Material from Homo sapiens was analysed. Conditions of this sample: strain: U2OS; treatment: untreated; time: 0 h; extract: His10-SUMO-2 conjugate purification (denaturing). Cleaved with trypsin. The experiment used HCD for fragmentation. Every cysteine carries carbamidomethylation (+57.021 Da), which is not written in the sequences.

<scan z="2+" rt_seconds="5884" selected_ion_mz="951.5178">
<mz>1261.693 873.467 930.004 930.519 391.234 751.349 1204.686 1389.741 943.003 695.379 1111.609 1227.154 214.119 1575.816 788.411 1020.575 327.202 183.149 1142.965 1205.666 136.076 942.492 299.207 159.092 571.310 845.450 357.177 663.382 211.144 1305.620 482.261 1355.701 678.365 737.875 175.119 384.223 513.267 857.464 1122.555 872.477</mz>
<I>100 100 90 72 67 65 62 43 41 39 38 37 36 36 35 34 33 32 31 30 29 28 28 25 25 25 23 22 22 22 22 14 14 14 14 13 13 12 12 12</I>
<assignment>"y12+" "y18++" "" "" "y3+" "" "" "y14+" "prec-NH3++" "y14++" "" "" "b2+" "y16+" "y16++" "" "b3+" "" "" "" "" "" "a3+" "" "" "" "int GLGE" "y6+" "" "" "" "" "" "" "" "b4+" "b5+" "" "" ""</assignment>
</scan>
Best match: [Carbamyl]-IGLGEGAGPSPFLSGKPFK [0.90]
Error: +8.6 ppm
Explained intensity: 45%
Backbone bonds with an ion: 8 of 18
Protein: Zinc finger protein 629 (ZNF629, Q9UEG4)
Residues: 697-715
Taxon: Homo sapiens